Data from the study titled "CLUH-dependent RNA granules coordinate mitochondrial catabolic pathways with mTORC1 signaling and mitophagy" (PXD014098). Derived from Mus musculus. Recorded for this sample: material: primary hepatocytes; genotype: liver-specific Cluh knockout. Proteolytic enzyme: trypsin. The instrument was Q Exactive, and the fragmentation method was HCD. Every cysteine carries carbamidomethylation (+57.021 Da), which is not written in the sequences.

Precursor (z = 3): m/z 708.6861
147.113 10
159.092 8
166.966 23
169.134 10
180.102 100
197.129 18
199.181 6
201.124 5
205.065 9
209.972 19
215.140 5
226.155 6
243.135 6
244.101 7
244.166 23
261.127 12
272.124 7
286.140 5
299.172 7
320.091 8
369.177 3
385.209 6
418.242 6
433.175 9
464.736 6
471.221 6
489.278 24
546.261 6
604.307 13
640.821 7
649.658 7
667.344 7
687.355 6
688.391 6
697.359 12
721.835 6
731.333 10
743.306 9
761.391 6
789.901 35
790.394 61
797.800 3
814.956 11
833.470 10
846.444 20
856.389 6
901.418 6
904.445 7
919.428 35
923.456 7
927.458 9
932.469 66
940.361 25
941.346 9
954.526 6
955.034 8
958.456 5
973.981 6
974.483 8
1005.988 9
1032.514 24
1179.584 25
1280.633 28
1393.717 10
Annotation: 147.113 (y1), 159.092 (Imm-W), 197.129 (b2-CH4SO), 205.065 (internal-M(ox)G), 215.140 (internal-LT), 243.135 (internal-LE), 261.127 (b2), 286.140 (internal-GDL), 299.172 (internal-LGQ), 320.091 (internal-M(ox)GD), 369.177 (b4-CH4SO), 418.242 (y3), 433.175 (b4), 489.278 (y4), 546.261 (b5), 604.307 (y5), 640.821 (y10(2+)), 667.344 (b7-CH4SO), 687.355 (precursor-CH4SO(3+)), 697.359 (y11(2+)), 761.391 (y12(2+)), 789.901 (y13(2+)), 790.394 (y6), 846.444 (y14(2+)), 901.418 (y7-H2O), 919.428 (y7), 923.456 (b16-NH3(2+)), 927.458 (b9-H2O), 932.469 (y16(2+)), 973.981 (y17-CH4SO(2+)), 974.483 (y17-CH4SO(2+) M+1), 1005.988 (y17(2+)), 1032.514 (y8), 1179.584 (y9), 1280.633 (y10), 1393.717 (y11)
Shortlist:
1. LM(ox)GDLGQLTFLEWDARDK	0.99
PTMs: oxidation on M2
Chemical formula: C94H146N24O30S
Theoretical neutral mass: 2123.0357 Da
Cleavages seen: 15 of 17
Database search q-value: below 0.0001
Source protein: NADH dehydrogenase [ubiquinone] 1 alpha subcomplex subunit 9, mitochondrial (Ndufa9, Q9DC69)
Protein's organism: Mus musculus
Neutral mass: 2123.036 Da
Order not shown by the fragments: G3-D4, R16-D17